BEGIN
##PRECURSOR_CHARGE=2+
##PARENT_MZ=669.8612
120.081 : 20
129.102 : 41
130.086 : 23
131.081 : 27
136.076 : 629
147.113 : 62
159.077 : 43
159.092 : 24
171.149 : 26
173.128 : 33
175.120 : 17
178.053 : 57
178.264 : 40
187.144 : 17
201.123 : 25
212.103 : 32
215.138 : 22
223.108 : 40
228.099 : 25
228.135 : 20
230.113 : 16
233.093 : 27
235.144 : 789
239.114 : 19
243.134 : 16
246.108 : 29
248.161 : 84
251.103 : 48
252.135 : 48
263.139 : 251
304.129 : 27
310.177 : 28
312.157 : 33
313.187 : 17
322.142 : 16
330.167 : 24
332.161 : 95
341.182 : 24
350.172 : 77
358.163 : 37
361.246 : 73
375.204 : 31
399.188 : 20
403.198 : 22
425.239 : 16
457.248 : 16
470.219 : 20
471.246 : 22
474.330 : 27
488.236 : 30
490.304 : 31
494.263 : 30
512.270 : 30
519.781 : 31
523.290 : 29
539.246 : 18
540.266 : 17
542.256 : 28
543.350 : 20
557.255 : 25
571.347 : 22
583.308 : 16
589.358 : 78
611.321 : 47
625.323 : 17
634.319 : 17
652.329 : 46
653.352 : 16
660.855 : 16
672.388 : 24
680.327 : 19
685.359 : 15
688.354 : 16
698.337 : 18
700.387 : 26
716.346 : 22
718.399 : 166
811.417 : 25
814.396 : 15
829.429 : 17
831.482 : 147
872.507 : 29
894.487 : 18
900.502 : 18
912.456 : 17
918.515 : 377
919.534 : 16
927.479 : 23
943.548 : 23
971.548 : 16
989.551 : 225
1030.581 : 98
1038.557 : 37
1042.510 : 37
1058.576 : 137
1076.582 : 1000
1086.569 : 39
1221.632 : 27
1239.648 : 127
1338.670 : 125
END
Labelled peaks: y1 = 147.113, y2 = 248.161, y3 = 361.246, y4 = 474.330, y5 = 589.358, y6 = 718.399, y7 = 831.482, y8 = 918.515, y9 = 989.551, y10 = 1076.582, y11 = 1239.648, b2 = 263.139, b3 = 350.172, y1-H2O = 129.102, y1-NH3 = 130.086, y5-H2O = 571.347, y6-H2O = 700.387, y8-H2O = 900.502, y9-H2O = 971.548, y10-H2O = 1058.576, y11-H2O = 1221.632, y11-H2O²⁺ = 611.321, b3-H2O = 332.161, b4-H2O = 403.198, a2 = 235.144, parent-H2O²⁺ = 660.855, SA-CO internal = 131.081, SA internal = 159.077, SL-CO internal = 173.128, LT-CO internal = 187.144, SL internal = 201.123, LT internal = 215.138, YS-CO internal = 223.108, SAS-H2O internal = 228.099, YS-H2O internal = 233.093, LE internal = 243.134, SAS internal = 246.108, YS internal = 251.103, YSA-H2O internal = 304.129, SLE-H2O internal = 312.157, YSA internal = 322.142, SLE internal = 330.167, LES(fo) internal = 358.163, LES(fo)L internal = 471.246, immonium Y = 136.076
Proposed peptide: VYSASLES(fo)LLTK
Reliability: 0.90
PTMs: formylation on S8
Calculated mass: 1337.7078 Da
Intensity explained: 77%
Backbone bonds with an ion: 11 of 11
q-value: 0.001
Observed mass: 1337.708 Da
Residues the ladder does not order: none

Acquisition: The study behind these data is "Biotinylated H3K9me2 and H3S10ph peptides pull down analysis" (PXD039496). The material is from Mus musculus. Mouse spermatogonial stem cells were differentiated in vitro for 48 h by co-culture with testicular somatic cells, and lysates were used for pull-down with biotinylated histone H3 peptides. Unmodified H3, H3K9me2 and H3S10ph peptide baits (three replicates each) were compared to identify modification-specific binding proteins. Conditions of this sample: strain: EGFP-SSC cell line; material: spermatogonial stem cell lysate; treatment: H3K9me2 peptide bait; time: 48 h differentiation co-culture; extract: biotin-streptavidin peptide pull-down, on-bead digest. Digestion protease: trypsin. Which instrument? Orbitrap Fusion Lumos. Fragment peaks have been charge-reduced to 1+ wherever their charge could be determined.